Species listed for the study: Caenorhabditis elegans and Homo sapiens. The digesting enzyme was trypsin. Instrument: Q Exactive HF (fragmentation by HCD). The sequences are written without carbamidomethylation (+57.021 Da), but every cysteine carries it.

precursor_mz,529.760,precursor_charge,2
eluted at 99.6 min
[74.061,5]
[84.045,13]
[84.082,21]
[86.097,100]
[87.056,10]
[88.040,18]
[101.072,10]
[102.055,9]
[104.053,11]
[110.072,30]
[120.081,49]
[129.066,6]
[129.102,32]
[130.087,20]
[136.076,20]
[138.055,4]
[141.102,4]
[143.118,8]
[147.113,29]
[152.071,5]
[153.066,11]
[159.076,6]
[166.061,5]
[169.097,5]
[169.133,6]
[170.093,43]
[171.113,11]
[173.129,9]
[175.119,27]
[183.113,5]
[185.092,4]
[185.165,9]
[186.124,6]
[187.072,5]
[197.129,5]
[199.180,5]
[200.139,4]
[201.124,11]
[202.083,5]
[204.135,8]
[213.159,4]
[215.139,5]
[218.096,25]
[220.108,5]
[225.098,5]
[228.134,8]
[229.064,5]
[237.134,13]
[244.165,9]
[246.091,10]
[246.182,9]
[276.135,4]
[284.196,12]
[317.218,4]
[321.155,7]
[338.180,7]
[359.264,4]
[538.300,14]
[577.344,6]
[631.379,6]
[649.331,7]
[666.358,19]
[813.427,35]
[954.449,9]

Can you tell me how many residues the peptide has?
Peptide length = 8 residues.

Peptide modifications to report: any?
No modifications to list.

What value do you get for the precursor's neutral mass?
The calculation (m/z − 1.00728) × 2 returns 1057.505 Da.

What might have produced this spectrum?
NMFQSLYR
Match confidence: high

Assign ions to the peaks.
- 84.045: imm(Q-NH3)
- 86.097: imm(L/I)
- 87.056: a1
- 101.072: imm(Q)
- 104.053: imm(M)
- 120.081: imm(F)
- 136.076: imm(Y)
- 173.129: int SL-CO
- 175.119: y1
- 183.113: int SL-H2O
- 201.124: int SL
- 218.096: a2
- 229.064: b2-NH3
- 246.091: b2
- 276.135: int FQ
- 321.155: y2-NH3
- 338.180: y2
- 538.300: y4
- 649.331: y5-NH3
- 666.358: y5
- 813.427: y6

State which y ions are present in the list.
y1, y2, y4, y5 and y6.

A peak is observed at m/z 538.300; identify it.
That's y4 at m/z 538.300, in other words the last 4 residues (SLYR), charge 1+.

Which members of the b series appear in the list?
b2.

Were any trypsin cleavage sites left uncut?
None present.